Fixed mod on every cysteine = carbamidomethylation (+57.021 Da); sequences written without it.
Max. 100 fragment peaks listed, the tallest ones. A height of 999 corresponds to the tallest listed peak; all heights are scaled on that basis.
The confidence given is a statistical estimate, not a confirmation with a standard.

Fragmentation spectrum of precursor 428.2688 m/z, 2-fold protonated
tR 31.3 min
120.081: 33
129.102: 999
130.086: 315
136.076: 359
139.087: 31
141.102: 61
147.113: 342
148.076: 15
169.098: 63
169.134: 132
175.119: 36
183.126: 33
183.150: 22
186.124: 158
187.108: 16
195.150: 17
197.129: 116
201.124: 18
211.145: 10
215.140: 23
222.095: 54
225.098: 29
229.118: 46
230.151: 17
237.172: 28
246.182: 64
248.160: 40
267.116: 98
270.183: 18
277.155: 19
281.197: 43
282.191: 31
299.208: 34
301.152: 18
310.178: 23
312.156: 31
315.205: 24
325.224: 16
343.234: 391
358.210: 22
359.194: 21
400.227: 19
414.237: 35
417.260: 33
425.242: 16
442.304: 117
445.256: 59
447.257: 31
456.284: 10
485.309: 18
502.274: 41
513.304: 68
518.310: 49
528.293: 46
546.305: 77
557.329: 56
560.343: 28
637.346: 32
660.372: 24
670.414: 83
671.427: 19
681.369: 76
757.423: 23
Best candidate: GKIDVPVK 0.99
Elemental formula: C39H70N10O11
Theoretical neutral mass: 854.5226 Da
Error: +0.6 ppm
From protein: OmpA family protein (TDE_0664, Q73PY1)
Annotation: 129.102 y1-H2O | 130.086 y1-NH3 | 147.113 y1 | 169.098 b2-NH3 | 186.124 b2 | 246.182 y2 | 281.197 b3-H2O | 299.208 b3 | 312.156 internal DVP | 325.224 y3-H2O | 343.234 y3 | 414.237 b4 | 425.242 internal IDVP | 442.304 y4 | 456.284 internal KIDV | 485.309 a5 | 513.304 b5 | 557.329 y5 | 670.414 y6

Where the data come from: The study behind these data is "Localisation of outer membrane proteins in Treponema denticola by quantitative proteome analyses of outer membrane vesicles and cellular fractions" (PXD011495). The origin of the sample is Treponema denticola ATCC 35405. Recorded for this sample: strain: ATCC 35405. The proteins underwent trypsin digestion. The fragmentation method was HCD, and the measurements were made on Q Exactive.